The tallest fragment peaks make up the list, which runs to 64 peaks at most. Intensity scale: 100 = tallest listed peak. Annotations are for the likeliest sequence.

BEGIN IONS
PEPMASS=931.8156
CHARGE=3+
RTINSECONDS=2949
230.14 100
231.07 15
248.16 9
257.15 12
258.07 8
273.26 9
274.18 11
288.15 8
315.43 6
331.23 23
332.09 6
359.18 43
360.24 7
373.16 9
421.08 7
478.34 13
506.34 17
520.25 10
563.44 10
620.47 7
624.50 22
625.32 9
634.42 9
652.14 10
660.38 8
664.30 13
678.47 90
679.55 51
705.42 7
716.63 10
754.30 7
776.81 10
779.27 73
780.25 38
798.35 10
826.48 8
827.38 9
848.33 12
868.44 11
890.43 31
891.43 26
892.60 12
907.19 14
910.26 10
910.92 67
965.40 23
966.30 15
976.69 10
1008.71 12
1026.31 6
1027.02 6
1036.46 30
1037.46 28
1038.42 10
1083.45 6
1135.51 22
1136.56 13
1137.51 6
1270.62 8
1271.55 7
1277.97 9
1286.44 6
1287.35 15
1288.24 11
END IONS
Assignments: 257.15 y2-NH3 | 274.18 y2 | 331.23 a1 | 359.18 b1 | 360.24 b1 13C | 373.16 y3 | 478.34 a2 | 506.34 b2 | 520.25 y4 | 624.50 y9++ | 660.38 y6-H2O | 664.30 b4 | 678.47 y6 | 679.55 y6 13C | 779.27 b5 | 780.25 b5 13C | 890.43 y8 | 965.40 b6 | 966.30 b6 13C | 1036.46 b7 | 1135.51 b8 | 1136.56 b8 13C | 1270.62 a9
Top hit: (tmt)-EFGTDWAVYM(ox)TK(tmt)PDGTFVVR - almost certain, 99%
Modifications: a TMT 6/10/11-plex tag on the N-terminus, oxidation on M10 and a TMT 6/10/11-plex tag on K12; Chemical formula: C123[13C]8H195N27[15N]2O36S; Calculated mass: 2792.4249 Da; Precursor mass error: +0.0 ppm; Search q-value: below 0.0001; From protein: Cytidine deaminase (Cda, P56389); Measured neutral mass: 2792.425 Da; Order taken from the database: G3-T4, Y9-T11, P13-D14, G15-T16, V19-R20

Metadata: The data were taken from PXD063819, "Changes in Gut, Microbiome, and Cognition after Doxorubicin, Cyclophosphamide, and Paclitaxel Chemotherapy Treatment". Sample species: Mus musculus. Peptides were generated by digestion with trypsin. What were the spectra measured on? Orbitrap Eclipse. The fragment scans are low resolution (about ±0.5 m/z).